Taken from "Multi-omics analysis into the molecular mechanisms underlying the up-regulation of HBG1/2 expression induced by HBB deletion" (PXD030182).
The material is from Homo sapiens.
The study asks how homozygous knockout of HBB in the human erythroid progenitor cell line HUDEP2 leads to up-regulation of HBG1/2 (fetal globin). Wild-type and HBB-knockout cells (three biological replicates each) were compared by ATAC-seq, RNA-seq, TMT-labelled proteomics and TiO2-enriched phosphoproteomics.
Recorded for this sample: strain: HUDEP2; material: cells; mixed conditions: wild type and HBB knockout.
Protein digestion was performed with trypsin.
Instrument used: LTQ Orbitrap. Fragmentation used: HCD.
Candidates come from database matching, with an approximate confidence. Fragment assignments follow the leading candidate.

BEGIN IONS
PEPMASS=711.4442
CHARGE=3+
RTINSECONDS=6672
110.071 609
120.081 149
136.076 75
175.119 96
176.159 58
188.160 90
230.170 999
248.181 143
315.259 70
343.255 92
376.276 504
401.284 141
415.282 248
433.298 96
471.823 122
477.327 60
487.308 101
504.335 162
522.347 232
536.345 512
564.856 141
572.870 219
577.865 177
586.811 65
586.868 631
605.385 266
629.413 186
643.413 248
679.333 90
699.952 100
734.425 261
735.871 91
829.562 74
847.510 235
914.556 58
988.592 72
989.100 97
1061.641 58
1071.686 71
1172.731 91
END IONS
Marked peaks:
intact tag: 230.170
a1: 315.259
b1: 343.255
y1: 376.276
b3 2+: 415.282
b4 2+: 471.823
y2-NH3: 487.308
y2: 504.335
b5 2+: 536.345
b6-H2O 2+: 577.865
b6 2+: 586.868
y3: 605.385
b7 2+: 643.413
b8 2+: 699.952
y4: 734.425
b3: 829.562
y5: 847.510
y7: 1061.641
b5: 1071.686
b6: 1172.731
Candidate: (+229.16)-IK(+229.16)ELETILETQK(+229.16) (confidence 0.99)
PTMs: a TMT 6/10/11-plex tag on the N-terminus, a TMT 6/10/11-plex tag on K2 and a TMT 6/10/11-plex tag on K12
Formula: C88[13C]12H173N18[15N]3O28
Precursor error: +1.6 ppm
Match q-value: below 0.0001
Source protein: Kinesin-like protein KIF20B (KIF20B, Q96Q89)
Species: Homo sapiens
Neutral mass: 2131.311 Da